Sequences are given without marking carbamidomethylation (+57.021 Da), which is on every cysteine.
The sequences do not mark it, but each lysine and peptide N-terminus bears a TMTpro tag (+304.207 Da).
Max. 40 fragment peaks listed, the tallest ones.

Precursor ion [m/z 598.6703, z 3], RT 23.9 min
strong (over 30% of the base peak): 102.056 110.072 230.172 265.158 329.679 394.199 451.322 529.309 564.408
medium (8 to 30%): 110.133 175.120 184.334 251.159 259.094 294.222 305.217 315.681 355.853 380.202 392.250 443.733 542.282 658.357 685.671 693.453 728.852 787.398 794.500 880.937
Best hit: SHEEVNTELK (secure)
PTMs: only the fixed ones
Chemical formula: C65[13C]14H130N16[15N]4O26
Calculated mass: 1792.9816 Da
Error: +4.1 ppm
Share of listed intensity explained: 77%
Backbone bonds with an ion: 9 of 9
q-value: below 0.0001
Organism: Mus musculus
Observed mass: 1792.989 Da
Order not shown by the fragments: none
Identified fragments: 451.322 y1 | 564.408 y2 | 693.453 y3 | 794.500 y4 | 392.250 b1 | 529.309 b2 | 265.158 b2(2+) | 658.357 b3 | 329.679 b3(2+) | 787.398 b4 | 394.199 b4(2+) | 443.733 b5(2+) | 542.282 b7-18(2+) | 259.094 internal-EE | 102.056 Imm-E | 110.072 Imm-H | 305.217 intact tag

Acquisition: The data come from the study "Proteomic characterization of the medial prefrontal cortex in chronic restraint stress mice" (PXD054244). The sample comes from Mus musculus. Sample conditions: material: medial prefrontal cortex. The protease used was trypsin. Instrument | Orbitrap Fusion Lumos.